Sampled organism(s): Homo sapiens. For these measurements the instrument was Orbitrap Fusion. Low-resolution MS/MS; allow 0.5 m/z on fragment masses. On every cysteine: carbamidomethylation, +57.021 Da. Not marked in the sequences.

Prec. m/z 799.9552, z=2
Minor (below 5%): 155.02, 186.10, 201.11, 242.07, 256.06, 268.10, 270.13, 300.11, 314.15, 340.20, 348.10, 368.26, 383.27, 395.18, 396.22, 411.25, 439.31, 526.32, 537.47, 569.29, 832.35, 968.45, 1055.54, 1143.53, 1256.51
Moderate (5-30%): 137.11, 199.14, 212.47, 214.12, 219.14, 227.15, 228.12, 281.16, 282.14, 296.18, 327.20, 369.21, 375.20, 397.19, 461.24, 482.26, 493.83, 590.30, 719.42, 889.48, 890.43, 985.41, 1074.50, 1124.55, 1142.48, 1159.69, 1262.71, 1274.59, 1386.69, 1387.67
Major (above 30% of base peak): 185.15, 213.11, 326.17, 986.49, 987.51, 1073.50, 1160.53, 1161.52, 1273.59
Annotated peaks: y2 (348.10) | y3 (461.24) | y4 (590.30) | y5 (719.42) | y6 (832.35) | y7 (889.48) | y8 (986.49) | y8++ (493.83) | y9 (1073.50) | y9++ (537.47) | y10 (1160.53) | y11 (1273.59) | y12 (1386.69) | b2 (213.11) | b3 (326.17) | b4 (439.31) | b5 (526.32) | y8-H2O (968.45) | y9-H2O (1055.54) | y10-H2O (1142.48) | y11-NH3 (1256.51) | a4 (411.25) | a2 or y1 (185.15) | y7 13C (890.43) | y8 13C (987.51) | y9 13C (1074.50) | y10 13C (1161.52) | y11 13C (1274.59) | y12 13C (1387.67)
Sequence: VLLLSSPGLEELYR(+10)
Assignment confidence: 0.99
Next best: none in contention
Modified residues: a heavy SILAC label on R14
Formula: C67[13C]6H121N13[15N]4O22
Monoisotopic mass: 1597.8955 Da
Error: +0.2 ppm
Explained intensity: 76%
Bond coverage: 11 of 13
Source protein: Cell cycle and apoptosis regulator protein 2 (CCAR2, Q8N163)
Location: 310-323
Observed mass: 1597.896 Da
Order not shown by the fragments: V1-L2, Y13-R14